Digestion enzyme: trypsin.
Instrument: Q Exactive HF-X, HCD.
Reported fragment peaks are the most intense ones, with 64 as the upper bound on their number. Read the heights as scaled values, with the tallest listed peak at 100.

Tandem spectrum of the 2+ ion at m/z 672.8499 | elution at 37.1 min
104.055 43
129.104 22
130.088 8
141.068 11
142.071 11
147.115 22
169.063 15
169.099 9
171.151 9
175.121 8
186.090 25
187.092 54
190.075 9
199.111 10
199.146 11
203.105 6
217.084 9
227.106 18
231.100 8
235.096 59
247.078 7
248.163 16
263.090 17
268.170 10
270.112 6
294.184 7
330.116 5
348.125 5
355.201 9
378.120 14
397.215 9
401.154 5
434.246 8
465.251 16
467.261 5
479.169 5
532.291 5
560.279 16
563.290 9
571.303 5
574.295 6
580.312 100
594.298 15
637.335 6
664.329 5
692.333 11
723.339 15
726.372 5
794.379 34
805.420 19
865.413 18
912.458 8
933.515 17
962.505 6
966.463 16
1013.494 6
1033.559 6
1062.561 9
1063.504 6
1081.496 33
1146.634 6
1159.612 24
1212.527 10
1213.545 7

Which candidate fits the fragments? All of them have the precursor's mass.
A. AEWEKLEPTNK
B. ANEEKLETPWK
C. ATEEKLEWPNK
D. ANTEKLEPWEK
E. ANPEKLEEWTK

E, i.e. ANPEKLEEWTK.

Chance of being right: 0.99
What each peak is: 147.115: y1 | 248.163: y2 | 434.246: y3 | 563.290: y4 | 692.333: y5 | 805.420: y6 | 933.515: y7 | 467.261: y7 2+ | 1062.561: y8 | 1159.612: y9 | 580.312: y9 2+ | 637.335: y10 2+ | 186.090: b2 | 129.104: y1-H2O | 130.088: y1-NH3 | 571.303: y9-H2O 2+ | 169.063: b2-NH3 | 355.201: int(PEK) | 726.372: int(PEKLEE)